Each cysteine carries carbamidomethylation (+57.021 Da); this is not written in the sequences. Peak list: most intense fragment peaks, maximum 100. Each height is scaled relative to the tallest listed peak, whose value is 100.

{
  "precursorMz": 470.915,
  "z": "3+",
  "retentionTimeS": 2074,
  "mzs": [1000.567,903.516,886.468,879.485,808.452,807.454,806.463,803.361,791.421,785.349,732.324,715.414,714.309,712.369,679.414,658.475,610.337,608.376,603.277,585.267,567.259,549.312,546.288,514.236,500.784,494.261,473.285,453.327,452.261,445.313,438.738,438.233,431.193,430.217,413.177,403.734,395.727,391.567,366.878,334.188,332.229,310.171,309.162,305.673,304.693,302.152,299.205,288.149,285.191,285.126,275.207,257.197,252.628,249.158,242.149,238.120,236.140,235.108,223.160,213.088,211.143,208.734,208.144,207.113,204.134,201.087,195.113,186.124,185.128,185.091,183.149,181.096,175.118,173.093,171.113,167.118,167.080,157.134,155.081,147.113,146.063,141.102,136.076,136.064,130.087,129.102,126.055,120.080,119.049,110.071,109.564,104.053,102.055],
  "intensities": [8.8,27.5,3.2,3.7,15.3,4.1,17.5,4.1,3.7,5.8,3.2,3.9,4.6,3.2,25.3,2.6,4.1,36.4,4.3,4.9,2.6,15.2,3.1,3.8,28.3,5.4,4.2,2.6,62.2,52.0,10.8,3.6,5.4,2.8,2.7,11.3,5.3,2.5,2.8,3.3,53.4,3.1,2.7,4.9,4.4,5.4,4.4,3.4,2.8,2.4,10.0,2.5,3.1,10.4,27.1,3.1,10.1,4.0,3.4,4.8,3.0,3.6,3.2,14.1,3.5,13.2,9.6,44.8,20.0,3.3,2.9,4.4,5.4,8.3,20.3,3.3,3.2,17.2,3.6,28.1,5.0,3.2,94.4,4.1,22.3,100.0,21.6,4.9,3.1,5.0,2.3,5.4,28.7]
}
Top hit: [Delta:H(2)C(2)]-M[Oxidation]KETAEAYLGKK (high)
Mods: an acetaldehyde adduct on the N-terminus and oxidation on M1
Theoretical neutral mass: 1409.7225 Da
Bond coverage: 10 of 11
From protein: Endoplasmic reticulum chaperone BiP (HSPA5, P11021)
Organism: Homo sapiens
Precursor neutral mass: 1409.723 Da
Stretches of unproven order: M1-K2
Assigned peaks:
129.102 → y1-H2O
136.076 → immonium Y
332.229 → y3
445.313 → y4
608.376 → y5
102.055 → immonium E
147.113 → y1
679.414 → y6
130.087 → y1-NH3
808.452 → y7
275.207 → y2
785.349 → b7-H2O
302.152 → b2
431.193 → b3
104.053 → immonium M
395.727 → y7-H2O^2+
146.063 → a1
585.267 → b5-H2O
714.309 → b6-H2O
299.205 → LGK internal
304.693 → y5^2+
603.277 → b5
803.361 → b7
610.337 → y11-H2O^2+
514.236 → b4-H2O
791.421 → y7-NH3
879.485 → y8
223.160 → y4^2+
732.324 → b6
546.288 → y10-H2O^2+
257.197 → y2-H2O
285.126 → b2-NH3

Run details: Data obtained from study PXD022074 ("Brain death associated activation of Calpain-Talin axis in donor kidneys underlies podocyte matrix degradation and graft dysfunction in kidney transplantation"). The sample was sourced from Homo sapiens. Sample details: run type: fraction series; material: kidney cortex biopsy, pooled; fraction: gel slice 10. The enzyme used for digestion was trypsin. MS used: Q Exactive HF.